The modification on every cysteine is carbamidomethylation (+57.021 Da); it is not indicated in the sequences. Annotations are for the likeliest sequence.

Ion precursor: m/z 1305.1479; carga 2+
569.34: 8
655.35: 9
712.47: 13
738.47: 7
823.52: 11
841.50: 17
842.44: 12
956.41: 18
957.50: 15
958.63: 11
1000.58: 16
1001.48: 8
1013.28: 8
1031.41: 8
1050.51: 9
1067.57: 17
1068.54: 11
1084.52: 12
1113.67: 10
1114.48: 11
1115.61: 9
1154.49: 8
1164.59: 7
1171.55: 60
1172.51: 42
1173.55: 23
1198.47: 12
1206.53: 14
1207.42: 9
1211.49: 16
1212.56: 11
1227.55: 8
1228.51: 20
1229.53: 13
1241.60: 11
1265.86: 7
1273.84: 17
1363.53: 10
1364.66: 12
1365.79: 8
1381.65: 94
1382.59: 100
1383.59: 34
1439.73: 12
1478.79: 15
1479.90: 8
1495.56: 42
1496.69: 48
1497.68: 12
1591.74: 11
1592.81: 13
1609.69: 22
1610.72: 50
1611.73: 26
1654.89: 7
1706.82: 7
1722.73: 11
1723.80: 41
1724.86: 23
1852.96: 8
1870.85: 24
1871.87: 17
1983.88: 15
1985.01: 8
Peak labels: y5 = 655.35; y6 = 712.47; y7-H2O = 823.52; y7 = 841.50; y7 isotope = 842.44; y8 = 956.41; b9 = 1000.58; b9 isotope = 1001.48; y9-NH3 = 1067.57; y9-NH3 isotope = 1068.54; y9 = 1084.52; y19++ = 1113.67; b10 = 1114.48; b10 isotope = 1115.61; y10-NH3 = 1154.49; y10 = 1171.55; y10 isotope = 1172.51; b11-NH3 = 1211.49; b11-NH3 isotope = 1212.56; b11 = 1228.51; b11 isotope = 1229.53; y12-NH3 = 1364.66; y12-NH3 isotope = 1365.79; y12 = 1381.65; y12 isotope = 1382.59; y13 = 1495.56; y13 isotope = 1496.69; y14-H2O = 1591.74; y14 = 1609.69; y15 = 1722.73
Sequence: VVGQQDLM(ox)INNPLSQDEGSLWNK(+8) (99%)
Monoisotopic mass: 2608.2683 Da
Bond coverage: 11 of 22
Protein: TBC1 domain family member 5 (TBC1D5, Q92609)
Neutral mass: 2608.281 Da
Order taken from the database: V1-Q4, Q5-M8, P12-L13, S19-K23

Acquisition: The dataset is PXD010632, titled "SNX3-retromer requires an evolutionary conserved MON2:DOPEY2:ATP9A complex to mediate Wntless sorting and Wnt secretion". In terms of species, the sample is from Homo sapiens. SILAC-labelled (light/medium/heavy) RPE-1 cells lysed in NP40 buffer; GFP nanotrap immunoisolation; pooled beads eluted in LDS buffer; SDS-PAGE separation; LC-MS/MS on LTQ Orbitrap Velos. The sample: strain: RPE-1; material: cell lysate; extract: GFP nanotrap immunoprecipitation; silac channels: GFP (light), GFP-SNX3 (medium), GFP-SNX12 (heavy). Proteins were subjected to digestion with trypsin. Tandem mass spectra were obtained on LTQ Orbitrap Velos by means of CID fragmentation. Fragments were measured at unit resolution, so match them within 0.5 m/z.